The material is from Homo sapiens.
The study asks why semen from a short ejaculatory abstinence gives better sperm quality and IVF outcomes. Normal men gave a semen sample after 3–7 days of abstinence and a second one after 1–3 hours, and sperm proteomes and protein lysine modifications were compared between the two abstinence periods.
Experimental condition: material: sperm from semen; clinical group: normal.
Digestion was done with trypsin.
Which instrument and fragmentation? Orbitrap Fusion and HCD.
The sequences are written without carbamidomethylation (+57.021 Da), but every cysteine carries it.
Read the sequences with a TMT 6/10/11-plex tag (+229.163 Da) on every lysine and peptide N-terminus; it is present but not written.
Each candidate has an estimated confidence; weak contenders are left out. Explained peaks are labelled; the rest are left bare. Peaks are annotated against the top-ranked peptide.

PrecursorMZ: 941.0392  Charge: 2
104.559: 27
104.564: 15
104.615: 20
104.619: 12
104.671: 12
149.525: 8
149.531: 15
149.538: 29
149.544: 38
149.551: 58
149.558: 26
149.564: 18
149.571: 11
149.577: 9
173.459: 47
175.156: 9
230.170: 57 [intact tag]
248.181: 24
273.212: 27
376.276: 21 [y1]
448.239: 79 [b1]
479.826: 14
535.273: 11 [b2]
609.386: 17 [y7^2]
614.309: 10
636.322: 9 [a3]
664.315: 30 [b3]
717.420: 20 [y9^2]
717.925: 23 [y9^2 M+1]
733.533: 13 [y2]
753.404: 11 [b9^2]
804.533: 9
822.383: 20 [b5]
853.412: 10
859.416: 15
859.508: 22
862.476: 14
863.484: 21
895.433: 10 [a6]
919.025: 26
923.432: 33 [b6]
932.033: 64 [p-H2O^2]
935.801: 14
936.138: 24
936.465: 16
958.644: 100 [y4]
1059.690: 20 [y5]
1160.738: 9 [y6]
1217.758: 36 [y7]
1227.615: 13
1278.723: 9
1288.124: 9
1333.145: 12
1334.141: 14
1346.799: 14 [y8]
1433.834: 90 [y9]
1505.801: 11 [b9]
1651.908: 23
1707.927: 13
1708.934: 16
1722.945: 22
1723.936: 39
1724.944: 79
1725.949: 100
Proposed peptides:
#1 W(+31.99)SEGTTPQKK, probability 90%
Modified residues: dioxidation on W1
Elemental formula: C75[13C]12H140N17[15N]3O25
Theoretical neutral mass: 1880.0612 Da
Error: +1.4 ppm
Intensity explained: 42%
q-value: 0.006
Protein match: Calcium-binding tyrosine phosphorylation-regulated protein (CABYR, O75952)
Position in protein: 70-79
Organism: Homo sapiens
Observed mass: 1880.064 Da
Residues the ladder does not order: P7-Q8